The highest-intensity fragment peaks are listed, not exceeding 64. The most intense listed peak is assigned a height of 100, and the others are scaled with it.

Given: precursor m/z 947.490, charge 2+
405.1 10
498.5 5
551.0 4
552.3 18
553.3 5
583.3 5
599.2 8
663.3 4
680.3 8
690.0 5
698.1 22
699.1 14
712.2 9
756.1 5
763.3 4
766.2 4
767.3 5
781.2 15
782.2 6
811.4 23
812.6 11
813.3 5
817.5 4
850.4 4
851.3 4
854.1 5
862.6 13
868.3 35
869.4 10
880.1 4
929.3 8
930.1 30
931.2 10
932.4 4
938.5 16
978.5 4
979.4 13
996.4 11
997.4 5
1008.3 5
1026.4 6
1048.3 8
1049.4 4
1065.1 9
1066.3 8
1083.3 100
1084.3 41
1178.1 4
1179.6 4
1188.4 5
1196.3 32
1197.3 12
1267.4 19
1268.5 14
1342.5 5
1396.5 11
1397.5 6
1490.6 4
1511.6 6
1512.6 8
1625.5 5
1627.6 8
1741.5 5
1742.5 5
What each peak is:
- 405.1: y3
- 552.3: y4
- 781.2: y6
- 868.3: y7
- 996.4: y8
- 498.5: y8++
- 1083.3: y9
- 1196.3: y10
- 1267.4: y11
- 1396.5: y12
- 1511.6: y13
- 756.1: y13++
- 698.1: b7
- 811.4: b8
- 1026.4: b10
- 1342.5: b13
- 663.3: y5-NH3
- 763.3: y6-H2O
- 979.4: y8-NH3
- 1008.3: b10-H2O
- 599.2: a6
- 680.3: y5 or b7-H2O
- 862.6: y15++ or b16-H2O++
- 938.5: precursor-H2O++
- 553.3: y4 isotope
- 782.2: y6 isotope
- 812.6: b8 isotope
- 869.4: y7 isotope
- 997.4: y8 isotope
- 1084.3: y9 isotope
- 1197.3: y10 isotope
- 1268.5: y11 isotope
- 1397.5: y12 isotope
Sequence: AVVLDEAISQSTQFHDK(+6.02) (high, 99%)
Modified residues: a heavy SILAC label on K17
Elemental formula: C76[13C]6H130N22O29
Calculated mass: 1892.9575 Da
Backbone bonds with an ion: 10 of 16
Protein match: Dystonin (Dst, Q91ZU6)
Taxon: Mus musculus
Neutral mass: 1892.965 Da

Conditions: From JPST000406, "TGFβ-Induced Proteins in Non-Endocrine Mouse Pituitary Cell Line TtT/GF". Sample origin: Mus musculus. The digestion used trypsin. Instrument used: LTQ Orbitrap. Low-resolution MS/MS; allow 0.5 m/z on fragment masses.